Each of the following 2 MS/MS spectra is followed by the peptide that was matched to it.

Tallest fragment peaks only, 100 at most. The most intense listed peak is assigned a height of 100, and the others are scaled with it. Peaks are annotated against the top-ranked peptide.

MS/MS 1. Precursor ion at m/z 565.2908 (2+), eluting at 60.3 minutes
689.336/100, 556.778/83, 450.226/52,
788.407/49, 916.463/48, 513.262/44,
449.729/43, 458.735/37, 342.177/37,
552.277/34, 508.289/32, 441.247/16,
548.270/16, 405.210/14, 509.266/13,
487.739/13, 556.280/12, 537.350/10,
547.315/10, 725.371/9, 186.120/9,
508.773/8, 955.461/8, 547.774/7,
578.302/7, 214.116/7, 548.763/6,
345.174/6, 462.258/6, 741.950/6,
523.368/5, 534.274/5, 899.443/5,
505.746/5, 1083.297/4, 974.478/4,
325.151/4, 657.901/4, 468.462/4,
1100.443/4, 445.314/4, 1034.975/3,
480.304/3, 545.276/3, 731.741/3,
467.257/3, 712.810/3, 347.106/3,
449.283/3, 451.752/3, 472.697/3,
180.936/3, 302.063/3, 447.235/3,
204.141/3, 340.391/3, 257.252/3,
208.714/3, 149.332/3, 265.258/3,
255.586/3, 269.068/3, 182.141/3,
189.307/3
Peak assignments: 186.12 a2; 214.12 b2; 325.15 b3-NH3; 342.18 b3; 345.17 y5^2+; 405.21 y3; 441.25 b4; 449.73 y7-H2O^2+; 450.23 y7-NH3^2+; 458.74 y7^2+; 534.27 y4-H2O; 552.28 y4; 556.28 precursor-H2O^2+; 556.78 precursor-NH3^2+; 578.30 b5; 689.34 y5; 725.37 b6; 788.41 y6; 899.44 y7-NH3; 916.46 y7; 955.46 b8
Peptide call: NVQVHFTER
Reliability: 0.99
Monoisotopic mass: 1128.5676 Da
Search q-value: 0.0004

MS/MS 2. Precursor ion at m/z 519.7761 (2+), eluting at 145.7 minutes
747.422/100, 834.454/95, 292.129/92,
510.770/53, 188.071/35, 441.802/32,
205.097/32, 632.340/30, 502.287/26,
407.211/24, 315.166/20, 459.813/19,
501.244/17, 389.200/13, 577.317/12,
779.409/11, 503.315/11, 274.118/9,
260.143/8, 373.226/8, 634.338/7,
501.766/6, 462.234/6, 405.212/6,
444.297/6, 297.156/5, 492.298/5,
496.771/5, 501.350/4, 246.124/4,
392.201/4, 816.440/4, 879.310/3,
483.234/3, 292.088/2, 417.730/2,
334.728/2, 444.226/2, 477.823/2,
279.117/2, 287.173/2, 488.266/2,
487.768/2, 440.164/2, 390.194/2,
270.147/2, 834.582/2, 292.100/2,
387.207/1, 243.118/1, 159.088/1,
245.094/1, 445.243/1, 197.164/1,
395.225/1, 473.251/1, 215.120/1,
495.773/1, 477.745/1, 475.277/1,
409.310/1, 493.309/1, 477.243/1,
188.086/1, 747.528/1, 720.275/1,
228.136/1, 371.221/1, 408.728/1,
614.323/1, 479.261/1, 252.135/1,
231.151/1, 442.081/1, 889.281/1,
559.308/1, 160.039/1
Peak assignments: 205.10 y1; 228.14 int. IGG; 243.12 b2-NH3; 252.14 b4-NH3^2+; 260.14 b2; 274.12 y2-H2O; 279.12 int. MF; 292.13 y2; 315.17 int. GGLS; 387.21 y3-H2O; 389.20 b3-H2O; 392.20 int. MFI; 405.21 y3; 407.21 b3; 408.73 b8-H2O^2+; 417.73 b8^2+; 444.23 y4-H2O; 462.23 y4; 501.24 y5-H2O; 502.29 b4-H2O; 510.77 precursor-H2O^2+; 559.31 b5-H2O; 577.32 b5; 632.34 y6; 634.34 b6; 747.42 b7; 779.41 y7; 816.44 b8-H2O; 834.45 b8
Peptide call: KMFIGGLSW
Reliability: 0.99
Monoisotopic mass: 1037.5368 Da
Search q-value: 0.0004

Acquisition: Source species: Homo sapiens. Conditions of this sample: material: peripheral blood mononuclear cells; clinical group: acute myeloid leukemia; extract: HLA-bound peptides (immunoprecipitation). No enzymatic digestion preceded the measurement of these peptides. Ion dissociation was performed by CID.